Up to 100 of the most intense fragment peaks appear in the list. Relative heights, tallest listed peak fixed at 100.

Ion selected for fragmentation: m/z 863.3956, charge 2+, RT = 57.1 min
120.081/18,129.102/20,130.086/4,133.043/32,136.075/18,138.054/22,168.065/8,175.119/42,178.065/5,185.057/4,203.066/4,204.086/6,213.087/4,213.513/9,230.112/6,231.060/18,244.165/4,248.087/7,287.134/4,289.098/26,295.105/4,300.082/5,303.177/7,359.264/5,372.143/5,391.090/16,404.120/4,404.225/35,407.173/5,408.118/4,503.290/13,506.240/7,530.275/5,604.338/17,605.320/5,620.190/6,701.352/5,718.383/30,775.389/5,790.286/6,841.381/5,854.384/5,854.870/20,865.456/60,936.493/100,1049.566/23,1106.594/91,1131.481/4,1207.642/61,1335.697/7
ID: DDC[+57.0215]QTGLAFNTVTQR
P(correct): 99%
Alternative assignments: none
PTMs: carbamidomethylation on C3
Molecular formula: C70H112N22O27S
Mass error: -1.2 ppm
Share of listed intensity explained: 79%
Cleavages seen: 13 of 14
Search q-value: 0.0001
Precursor neutral mass: 1724.777 Da
Residues whose order the peaks leave open: none
Peak labels:
* 936.493 = y8
* 1106.594 = y10
* 1207.642 = y11
* 865.456 = y7
* 175.119 = y1
* 404.225 = y3
* 133.043 = C(cam) immonium
* 718.383 = y6
* 289.098 = internal-C[+57.0215]Q
* 1049.566 = y9
* 854.870 = precursor-17^2
* 231.060 = b2
* 120.081 = F immonium
* 604.338 = y5
* 391.090 = b3
* 503.290 = y4
* 1335.697 = y12
* 303.177 = y2
* 230.112 = internal-QT
* 620.190 = b5
* 854.384 = precursor-18^2
* 701.352 = y6-17
* 287.134 = internal-QTG
* 203.066 = a2
* 404.120 = internal-DC[+57.0215]Q

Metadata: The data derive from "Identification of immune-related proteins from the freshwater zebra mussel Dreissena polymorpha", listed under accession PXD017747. This one is from Dreissena polymorpha. Digestion protease: trypsin. These spectra were measured on Q Exactive HF.